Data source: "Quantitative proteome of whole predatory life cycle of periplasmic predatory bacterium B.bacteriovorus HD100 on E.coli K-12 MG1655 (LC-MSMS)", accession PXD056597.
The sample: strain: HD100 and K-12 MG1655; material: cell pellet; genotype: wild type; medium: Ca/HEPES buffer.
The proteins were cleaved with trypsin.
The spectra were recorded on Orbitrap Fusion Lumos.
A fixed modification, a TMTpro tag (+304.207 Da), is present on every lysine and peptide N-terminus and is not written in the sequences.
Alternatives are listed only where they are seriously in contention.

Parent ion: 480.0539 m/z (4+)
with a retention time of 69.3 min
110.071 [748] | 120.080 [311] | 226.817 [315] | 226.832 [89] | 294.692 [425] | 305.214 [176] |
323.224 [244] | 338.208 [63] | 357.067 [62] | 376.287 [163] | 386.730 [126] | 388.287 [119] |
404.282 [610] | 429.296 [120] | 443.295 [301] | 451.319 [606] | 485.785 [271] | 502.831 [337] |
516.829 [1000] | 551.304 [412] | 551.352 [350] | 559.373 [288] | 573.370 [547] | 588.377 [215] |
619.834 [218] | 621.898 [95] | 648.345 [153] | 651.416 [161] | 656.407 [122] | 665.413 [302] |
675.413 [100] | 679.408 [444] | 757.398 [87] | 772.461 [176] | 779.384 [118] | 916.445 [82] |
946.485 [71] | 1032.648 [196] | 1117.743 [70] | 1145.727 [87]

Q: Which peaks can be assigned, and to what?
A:
451.32 y1 +K
588.38 y2 +H
294.69 y2++
675.41 y3 +S
338.21 y3++
772.46 y4 +P
443.30 b5++
1032.65 b6 +F
516.83 b6++
1145.73 b7 +I
573.37 b7++
621.90 b8++ +P
665.41 b9++ +S
656.41 b9-H2O++
1117.74 a7
110.07 immonium H
120.08 immonium F
305.21 intact tag

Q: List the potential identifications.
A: RLPTLFIPSHK (prob. 99%)

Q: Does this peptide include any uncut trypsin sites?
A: The sequence shows 1: after R1.

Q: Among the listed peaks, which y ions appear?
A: y1, y2, y3 and y4.